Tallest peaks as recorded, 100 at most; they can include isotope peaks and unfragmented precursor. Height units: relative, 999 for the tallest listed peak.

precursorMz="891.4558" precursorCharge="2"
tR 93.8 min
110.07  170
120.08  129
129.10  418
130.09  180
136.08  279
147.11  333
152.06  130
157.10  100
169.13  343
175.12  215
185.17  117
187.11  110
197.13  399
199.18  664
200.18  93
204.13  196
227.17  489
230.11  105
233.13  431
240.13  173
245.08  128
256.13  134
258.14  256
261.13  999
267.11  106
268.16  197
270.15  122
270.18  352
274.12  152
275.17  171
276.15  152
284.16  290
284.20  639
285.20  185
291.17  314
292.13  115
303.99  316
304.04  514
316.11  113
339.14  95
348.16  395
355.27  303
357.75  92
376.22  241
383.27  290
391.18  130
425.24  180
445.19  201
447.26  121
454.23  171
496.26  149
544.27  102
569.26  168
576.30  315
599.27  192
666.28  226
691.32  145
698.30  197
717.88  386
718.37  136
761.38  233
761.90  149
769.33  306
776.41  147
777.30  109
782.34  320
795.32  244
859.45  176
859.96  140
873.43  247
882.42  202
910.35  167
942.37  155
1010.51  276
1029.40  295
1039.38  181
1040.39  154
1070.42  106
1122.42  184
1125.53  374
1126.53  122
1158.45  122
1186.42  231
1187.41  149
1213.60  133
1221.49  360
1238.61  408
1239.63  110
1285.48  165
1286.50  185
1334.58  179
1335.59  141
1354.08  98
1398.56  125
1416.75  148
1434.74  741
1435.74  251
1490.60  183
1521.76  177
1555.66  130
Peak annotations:
147.11 y1 +K
204.13 y2 +G
291.17 y3 +S
454.23 y4 +Y
569.26 y5 +D
698.30 y6 +E
769.33 y7 +A
882.42 y8 +L
1010.51 y9 +K
1125.53 y10 +D
1238.61 y11 +I
1434.74 y13 +PV
717.88 y13 2+
1521.76 y14 +S
761.38 y14 2+
261.13 b2 +M[Oxidation]L
348.16 b3 +S
544.27 b5 +PV
129.10 y1-H2O
130.09 y1-NH3
187.11 y2-NH3
1416.75 y13-H2O
197.13 b2-CH4SO
284.16 b3-CH4SO
233.13 a2
859.45 precursor-CH4SO 2+
316.11 internal AED
425.24 internal PVID
136.08 imm Y
718.37 y13 2+ 13C
859.96 precursor-CH4SO 2+ 13C
1435.74 y13 13C
Top hit: M[Oxidation]LSPVIDKLAEDYSGK
Estimated probability: 99%
Modifications: oxidation on M1 | Elemental formula: C78H128N18O27S | Monoisotopic mass: 1780.8917 Da | Share of listed intensity explained: 40% | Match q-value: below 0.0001 | Source protein: Thioredoxin (trxA_2, A0AAI8QGS0) | Neutral mass: 1780.897 Da | Residues the ladder does not order: M1-L2, P4-V5

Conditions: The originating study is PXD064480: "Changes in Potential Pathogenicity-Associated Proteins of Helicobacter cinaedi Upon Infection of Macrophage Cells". Sample from Helicobacter cinaedi CCUG 18818 = ATCC BAA-847. Conditions of this sample: strain: ATCC BAA-847. Cleaved with trypsin. The spectra were recorded on Q Exactive HF.